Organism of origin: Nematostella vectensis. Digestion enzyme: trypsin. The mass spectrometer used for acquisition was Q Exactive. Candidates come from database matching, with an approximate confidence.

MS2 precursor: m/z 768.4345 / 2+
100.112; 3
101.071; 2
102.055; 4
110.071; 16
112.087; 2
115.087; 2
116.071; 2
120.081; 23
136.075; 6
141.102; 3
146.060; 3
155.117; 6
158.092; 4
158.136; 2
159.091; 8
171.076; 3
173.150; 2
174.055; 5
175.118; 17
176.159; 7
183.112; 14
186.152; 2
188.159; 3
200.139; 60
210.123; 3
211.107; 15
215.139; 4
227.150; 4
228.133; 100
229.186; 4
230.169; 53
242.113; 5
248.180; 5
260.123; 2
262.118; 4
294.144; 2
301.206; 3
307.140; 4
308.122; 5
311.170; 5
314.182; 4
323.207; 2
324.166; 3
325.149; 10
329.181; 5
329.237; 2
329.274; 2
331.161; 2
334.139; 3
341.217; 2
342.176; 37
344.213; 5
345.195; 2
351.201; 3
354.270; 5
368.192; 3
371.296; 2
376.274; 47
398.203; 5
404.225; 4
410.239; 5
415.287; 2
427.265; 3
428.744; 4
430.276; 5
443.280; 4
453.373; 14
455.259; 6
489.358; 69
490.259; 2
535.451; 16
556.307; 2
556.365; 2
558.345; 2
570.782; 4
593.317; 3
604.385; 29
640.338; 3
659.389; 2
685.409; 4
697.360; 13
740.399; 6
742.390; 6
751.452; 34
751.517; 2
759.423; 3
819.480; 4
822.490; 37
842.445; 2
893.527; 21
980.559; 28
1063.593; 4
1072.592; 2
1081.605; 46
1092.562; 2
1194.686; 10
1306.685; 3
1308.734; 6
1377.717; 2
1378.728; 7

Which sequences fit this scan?
NLNITSAAFDLK[TMT6plex] (99%)

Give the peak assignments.
376.274 -> y1 | 489.358 -> y2 | 604.385 -> y3 | 751.452 -> y4 | 822.490 -> y5 | 893.527 -> y6 | 980.559 -> y7 | 1081.605 -> y8 | 1194.686 -> y9 | 1308.734 -> y10 | 228.133 -> b2 | 342.176 -> b3 | 455.259 -> b4 | 556.307 -> b5 | 1063.593 -> y8-18 | 210.123 -> b2-18 | 211.107 -> b2-17 | 324.166 -> b3-18 | 325.149 -> b3-17 | 200.139 -> a2 | 314.182 -> a3 | 427.265 -> a4 | 759.423 -> prec-18^2 | 215.139 -> int. IT | 242.113 -> int. TSA-18 | 260.123 -> int. TSA | 311.170 -> int. NIT-18 | 329.181 -> int. NIT | 331.161 -> int. TSAA | 334.139 -> int. AFD | 341.217 -> int. LNI | 120.081 -> Imm-F | 230.169 -> whole tag